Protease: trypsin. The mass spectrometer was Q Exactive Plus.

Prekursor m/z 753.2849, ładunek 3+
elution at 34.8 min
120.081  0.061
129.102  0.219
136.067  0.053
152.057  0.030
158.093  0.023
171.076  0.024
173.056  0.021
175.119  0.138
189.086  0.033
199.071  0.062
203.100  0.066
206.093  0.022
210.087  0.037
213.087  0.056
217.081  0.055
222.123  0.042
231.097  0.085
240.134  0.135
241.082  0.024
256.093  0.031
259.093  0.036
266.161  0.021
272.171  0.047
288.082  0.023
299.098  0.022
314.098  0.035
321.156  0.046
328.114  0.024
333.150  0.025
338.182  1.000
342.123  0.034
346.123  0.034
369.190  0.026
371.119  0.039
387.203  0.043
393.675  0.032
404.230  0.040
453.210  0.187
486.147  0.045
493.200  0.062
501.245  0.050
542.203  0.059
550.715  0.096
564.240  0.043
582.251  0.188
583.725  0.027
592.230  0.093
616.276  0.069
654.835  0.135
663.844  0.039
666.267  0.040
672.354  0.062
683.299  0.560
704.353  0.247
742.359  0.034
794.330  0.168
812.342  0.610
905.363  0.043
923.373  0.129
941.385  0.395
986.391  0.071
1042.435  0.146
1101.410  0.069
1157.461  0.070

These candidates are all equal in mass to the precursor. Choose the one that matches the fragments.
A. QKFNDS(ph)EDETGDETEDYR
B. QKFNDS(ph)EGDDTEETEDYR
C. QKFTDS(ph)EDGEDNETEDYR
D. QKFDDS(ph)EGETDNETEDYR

Pick B, QKFNDS(ph)EGDDTEETEDYR. How many b and y ions does each candidate match? 7 for A, 10 for B, 7 for C and 7 for D.

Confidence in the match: 99%
Assignments: 120.08 is b2-H2O++, 158.09 is y1-NH3+, 173.06 is internal GD, 175.12 is y1+, 189.09 is internal DT-CO, 199.07 is internal DT-H2O, 213.09 is internal TE-H2O, 217.08 is internal DT, 231.10 is internal TE, 240.13 is b2-NH3+, 241.08 is internal EE-H2O, 259.09 is internal EE, 288.08 is internal GDD, 321.16 is y2-NH3+, 328.11 is internal DTE-H2O, 333.15 is y5-H2O++, 338.18 is y2+, 346.12 is internal DTE, 387.20 is b3-NH3+, 404.23 is b3+, 453.21 is y3+, 501.25 is b4-NH3+, 564.24 is y4-H2O+, 582.25 is y4+, 616.28 is b5-NH3+, 666.27 is y5-NH3+, 683.30 is y5+, 794.33 is y6-H2O+, 812.34 is y6+, 923.37 is y7-H2O+, 941.39 is y7+, 1042.44 is y8+, 1157.46 is y9+